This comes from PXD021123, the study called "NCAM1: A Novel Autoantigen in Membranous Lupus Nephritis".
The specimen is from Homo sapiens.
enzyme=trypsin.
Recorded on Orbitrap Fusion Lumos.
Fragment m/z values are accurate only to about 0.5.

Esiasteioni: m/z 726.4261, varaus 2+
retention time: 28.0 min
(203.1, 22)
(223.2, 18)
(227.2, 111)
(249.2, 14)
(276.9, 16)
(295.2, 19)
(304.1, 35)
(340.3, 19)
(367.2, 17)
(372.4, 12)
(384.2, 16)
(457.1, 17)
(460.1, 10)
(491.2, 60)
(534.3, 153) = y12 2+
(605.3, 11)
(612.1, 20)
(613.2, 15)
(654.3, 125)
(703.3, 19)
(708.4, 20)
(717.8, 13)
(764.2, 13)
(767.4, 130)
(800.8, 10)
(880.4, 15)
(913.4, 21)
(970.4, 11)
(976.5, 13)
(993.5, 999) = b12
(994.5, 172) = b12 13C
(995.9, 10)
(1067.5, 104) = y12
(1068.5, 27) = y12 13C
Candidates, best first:
* ASLLVGGLAGPGGARR	60%
Observed mass: 1450.838 Da